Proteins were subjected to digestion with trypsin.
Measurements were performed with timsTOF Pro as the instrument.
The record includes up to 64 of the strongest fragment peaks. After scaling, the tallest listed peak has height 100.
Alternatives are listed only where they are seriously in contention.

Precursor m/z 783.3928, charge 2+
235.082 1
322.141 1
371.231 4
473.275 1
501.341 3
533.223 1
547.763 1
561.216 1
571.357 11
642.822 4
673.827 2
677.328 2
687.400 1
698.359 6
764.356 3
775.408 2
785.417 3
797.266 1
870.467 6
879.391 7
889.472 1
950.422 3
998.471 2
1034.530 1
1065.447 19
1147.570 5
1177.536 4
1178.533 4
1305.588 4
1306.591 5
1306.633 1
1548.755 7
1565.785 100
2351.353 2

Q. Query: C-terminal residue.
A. Lysine (K).

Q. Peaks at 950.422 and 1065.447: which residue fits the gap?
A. Spacing 115.025 -> aspartate (D), residue mass 115.027.

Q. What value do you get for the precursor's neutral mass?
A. 1564.771 Da [(m/z − 1.00728) × 2].

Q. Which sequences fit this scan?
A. RIYEDSDADLQLK [very high]

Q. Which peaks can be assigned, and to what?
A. y3-NH3 = 371.23 | y4 = 501.34 | b9^2 = 533.22 | b5 = 677.33 | y6 = 687.40 | b6 = 764.36 | y7-NH3 = 785.42 | b7 = 879.39 | y8 = 889.47 | b8 = 950.42 | b9 = 1065.45 | b10 = 1178.53 | b11 = 1306.59 | p = 1565.79

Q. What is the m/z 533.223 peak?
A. At m/z 533.223 the ion is b9^2, which denotes the first 9 residues (RIYEDSDAD), charge 2+.

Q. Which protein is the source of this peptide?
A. Inter-alpha-trypsin inhibitor heavy chain 3 (A0A8D0D8F7, Sander lucioperca), residues 446 to 458; it is shared, with other genes numbering 4.

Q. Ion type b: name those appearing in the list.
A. b5, b6, b7, b8, b9, b10 and b11.